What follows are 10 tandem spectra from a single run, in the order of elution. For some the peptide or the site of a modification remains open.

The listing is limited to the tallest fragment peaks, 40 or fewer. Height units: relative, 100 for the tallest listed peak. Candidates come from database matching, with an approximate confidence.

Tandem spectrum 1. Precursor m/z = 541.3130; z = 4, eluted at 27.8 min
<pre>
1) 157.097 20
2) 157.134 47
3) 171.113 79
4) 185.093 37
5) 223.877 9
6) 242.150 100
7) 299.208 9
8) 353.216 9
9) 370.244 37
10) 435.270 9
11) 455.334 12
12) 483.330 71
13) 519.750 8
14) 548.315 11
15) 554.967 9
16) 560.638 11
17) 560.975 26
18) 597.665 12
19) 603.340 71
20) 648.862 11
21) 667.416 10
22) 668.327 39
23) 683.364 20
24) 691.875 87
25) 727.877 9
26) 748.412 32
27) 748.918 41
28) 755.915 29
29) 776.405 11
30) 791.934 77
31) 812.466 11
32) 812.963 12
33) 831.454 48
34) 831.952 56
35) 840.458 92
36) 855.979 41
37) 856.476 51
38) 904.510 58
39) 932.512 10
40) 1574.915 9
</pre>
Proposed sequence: KAVAIPSISAEPERRPDVVK
Posterior probability: 0.90
Molecular formula: C95H164N28O29 | Monoisotopic mass: 2161.2219 Da | From protein: Peptidase M20 dimerisation domain-containing protein (BJF96_g7025, A0A2J8DQE1) | Residues whose order the peaks leave open: K1-V3, S9-E11, P12-E13, R14-K20
Assignments: PS-CO internal 157.097; AV internal 171.113; PS internal 185.093; AVA internal 242.150; b3 299.208; b4-NH3 353.216; b4 370.244; y7^2 435.270; a5 455.334; b5 483.330; y9^2 548.315; y15^3 560.638; b7 667.416; y12-NH3^2 683.364; y12^2 691.875; y13^2 748.412; y13^2 M+1 748.918; y14^2 791.934; y15-H2O^2 831.454; y15-NH3^2 831.952; y15^2 840.458; y17^2 932.512

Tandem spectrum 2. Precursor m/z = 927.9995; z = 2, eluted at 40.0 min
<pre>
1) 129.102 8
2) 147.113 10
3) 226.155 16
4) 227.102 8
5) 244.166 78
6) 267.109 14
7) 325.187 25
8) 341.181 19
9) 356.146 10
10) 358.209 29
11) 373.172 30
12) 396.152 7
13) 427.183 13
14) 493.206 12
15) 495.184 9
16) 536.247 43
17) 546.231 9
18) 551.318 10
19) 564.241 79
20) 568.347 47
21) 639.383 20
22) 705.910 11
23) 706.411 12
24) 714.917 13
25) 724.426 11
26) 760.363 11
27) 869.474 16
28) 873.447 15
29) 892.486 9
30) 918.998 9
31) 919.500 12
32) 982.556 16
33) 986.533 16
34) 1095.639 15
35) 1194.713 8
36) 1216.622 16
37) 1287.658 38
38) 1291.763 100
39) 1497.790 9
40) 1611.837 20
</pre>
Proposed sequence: none found

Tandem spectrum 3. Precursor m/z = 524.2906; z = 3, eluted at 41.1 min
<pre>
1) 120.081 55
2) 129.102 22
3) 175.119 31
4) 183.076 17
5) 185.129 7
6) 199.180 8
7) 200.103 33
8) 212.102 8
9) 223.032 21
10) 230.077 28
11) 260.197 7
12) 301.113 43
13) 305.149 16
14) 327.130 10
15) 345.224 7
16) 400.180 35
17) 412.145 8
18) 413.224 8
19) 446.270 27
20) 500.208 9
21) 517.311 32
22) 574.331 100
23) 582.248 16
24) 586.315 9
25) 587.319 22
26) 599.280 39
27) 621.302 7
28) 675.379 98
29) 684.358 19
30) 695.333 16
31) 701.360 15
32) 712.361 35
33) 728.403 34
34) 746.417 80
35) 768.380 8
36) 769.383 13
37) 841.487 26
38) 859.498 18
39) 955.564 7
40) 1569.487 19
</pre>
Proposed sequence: AQNDAVIIATGATVAR
Posterior probability: 0.99
Molecular formula: C66H115N21O23 | Monoisotopic mass: 1569.8475 Da | Residues whose order the peaks leave open: A1-Q2, N3-A5, V14-A15
Assignments: y1 175.119; b2-NH3 183.076; IA internal 185.129; b2 200.103; ND internal 230.077; NDA internal 301.113; y3 345.224; NDAV internal 400.180; b4-NH3 412.145; y4 446.270; b5 500.208; y5 517.311; y6 574.331; b6-NH3 582.248; b6 599.280; y7 675.379; b7-NH3 695.333; b7 712.361; y8-H2O 728.403; y8 746.417; y9-H2O 841.487; y9 859.498; y10-NH3 955.564

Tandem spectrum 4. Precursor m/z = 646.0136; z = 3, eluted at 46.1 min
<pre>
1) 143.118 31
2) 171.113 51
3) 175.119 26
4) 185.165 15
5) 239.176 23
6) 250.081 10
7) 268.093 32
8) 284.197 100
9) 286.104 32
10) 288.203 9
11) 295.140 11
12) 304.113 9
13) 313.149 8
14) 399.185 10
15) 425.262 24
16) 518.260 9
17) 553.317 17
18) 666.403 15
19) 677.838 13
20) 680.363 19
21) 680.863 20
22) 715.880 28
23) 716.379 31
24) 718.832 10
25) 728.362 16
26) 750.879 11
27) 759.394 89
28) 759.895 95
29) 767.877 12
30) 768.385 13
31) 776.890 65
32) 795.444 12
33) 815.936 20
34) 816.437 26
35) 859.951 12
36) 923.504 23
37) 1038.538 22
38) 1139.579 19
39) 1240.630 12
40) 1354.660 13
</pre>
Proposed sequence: unassigned

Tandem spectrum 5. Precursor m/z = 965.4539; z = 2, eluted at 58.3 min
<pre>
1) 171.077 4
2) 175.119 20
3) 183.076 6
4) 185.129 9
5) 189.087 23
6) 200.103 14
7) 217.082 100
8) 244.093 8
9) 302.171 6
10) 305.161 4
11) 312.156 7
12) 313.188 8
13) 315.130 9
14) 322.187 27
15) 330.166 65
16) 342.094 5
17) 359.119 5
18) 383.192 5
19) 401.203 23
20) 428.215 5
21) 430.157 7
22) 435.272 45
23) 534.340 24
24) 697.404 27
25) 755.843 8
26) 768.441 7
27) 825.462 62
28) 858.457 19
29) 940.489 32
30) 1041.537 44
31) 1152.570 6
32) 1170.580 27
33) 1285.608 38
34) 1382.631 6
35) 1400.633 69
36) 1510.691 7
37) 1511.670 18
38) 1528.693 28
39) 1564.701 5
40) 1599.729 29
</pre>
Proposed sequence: unknown

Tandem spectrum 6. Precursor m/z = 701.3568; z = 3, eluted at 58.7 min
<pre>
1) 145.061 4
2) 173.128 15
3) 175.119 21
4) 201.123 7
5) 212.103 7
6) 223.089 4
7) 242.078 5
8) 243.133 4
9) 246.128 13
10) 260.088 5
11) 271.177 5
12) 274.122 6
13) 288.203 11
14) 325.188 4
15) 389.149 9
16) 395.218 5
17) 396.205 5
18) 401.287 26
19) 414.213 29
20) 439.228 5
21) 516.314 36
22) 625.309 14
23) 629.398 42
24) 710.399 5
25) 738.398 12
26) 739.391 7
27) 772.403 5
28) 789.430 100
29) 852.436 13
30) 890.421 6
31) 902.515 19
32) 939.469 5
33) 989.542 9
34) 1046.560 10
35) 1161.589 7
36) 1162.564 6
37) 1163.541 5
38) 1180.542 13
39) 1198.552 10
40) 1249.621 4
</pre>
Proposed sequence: unidentified

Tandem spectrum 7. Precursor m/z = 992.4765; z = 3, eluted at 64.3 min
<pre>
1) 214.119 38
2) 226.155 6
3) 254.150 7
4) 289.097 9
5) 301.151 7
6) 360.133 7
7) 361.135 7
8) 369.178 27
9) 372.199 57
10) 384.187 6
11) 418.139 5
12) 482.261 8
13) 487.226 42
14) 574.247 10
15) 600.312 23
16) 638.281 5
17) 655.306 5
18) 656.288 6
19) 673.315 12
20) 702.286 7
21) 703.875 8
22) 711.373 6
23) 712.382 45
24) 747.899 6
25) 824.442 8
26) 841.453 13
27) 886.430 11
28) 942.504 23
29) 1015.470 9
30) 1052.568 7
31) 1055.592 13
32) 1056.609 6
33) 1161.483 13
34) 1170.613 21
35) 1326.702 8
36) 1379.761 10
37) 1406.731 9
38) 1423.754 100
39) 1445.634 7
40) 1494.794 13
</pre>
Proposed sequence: none found

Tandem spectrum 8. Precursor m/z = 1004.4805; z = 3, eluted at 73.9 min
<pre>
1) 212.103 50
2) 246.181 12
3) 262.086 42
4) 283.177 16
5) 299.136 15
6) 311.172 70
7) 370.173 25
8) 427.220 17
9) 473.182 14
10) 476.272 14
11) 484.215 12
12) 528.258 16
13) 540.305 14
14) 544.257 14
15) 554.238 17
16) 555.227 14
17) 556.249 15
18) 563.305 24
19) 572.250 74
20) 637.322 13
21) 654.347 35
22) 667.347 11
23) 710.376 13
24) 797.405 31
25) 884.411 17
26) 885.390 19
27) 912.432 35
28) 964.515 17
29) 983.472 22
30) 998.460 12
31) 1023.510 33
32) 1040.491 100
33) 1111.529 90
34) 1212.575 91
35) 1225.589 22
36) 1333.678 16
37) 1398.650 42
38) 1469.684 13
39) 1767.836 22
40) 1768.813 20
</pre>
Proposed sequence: GC(cam)IGTFEAQDLDAGLSEYALTSALHDTR
Posterior probability: 0.25
Competing matches: GHSSWVYAITFSPDDKALLSADDC(cam)TVR 0.15; PPSPVKEESDTTASGSAKDGTVDFFTNVK 0.05
Another sequence also explains some of the peaks.
Assignments under the best match: y4 528.258; p-H2O^3 998.460

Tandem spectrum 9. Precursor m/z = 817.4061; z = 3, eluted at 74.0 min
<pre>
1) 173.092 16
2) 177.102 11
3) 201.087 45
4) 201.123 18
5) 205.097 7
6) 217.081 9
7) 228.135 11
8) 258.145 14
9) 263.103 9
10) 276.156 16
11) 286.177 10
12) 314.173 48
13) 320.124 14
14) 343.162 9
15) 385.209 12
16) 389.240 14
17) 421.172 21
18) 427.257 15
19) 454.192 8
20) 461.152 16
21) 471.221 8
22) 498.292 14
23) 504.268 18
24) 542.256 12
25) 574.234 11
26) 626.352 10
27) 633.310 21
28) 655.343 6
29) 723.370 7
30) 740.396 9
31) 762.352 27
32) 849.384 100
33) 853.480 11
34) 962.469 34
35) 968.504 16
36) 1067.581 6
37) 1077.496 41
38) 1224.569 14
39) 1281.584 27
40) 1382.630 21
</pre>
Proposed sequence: not identified

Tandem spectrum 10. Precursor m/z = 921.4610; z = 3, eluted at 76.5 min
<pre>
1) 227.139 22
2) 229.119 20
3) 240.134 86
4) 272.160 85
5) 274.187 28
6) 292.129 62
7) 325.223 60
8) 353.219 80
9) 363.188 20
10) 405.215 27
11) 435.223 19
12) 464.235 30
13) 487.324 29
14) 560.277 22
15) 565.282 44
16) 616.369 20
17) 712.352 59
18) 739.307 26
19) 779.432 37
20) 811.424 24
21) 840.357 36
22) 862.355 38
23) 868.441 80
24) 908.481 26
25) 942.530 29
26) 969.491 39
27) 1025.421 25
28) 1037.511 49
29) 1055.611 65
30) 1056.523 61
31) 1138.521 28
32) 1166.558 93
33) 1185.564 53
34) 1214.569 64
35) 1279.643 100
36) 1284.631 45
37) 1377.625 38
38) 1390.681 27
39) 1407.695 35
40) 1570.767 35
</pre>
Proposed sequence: KAGDGVLSTLLPTLEEGLQTSTDSDSK
Posterior probability: 0.60
Assignments: b3-NH3 240.134; y7 739.307; b9-H2O 811.424; y8 840.357; b10 942.530; b11 1055.611; y11 1138.521

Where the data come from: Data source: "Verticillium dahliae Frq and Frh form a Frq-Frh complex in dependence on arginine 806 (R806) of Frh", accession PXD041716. The sample was prepared from Verticillium dahliae JR2. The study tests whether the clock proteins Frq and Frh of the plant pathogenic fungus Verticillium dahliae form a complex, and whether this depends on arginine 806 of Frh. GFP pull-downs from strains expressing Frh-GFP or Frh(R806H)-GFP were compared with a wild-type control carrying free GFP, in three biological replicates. The sample: strain: JR2; material: mycelium; medium: simulated xylem medium (liquid); time: 2 days. Cleaved with trypsin. Measured on Q Exactive HF (HCD).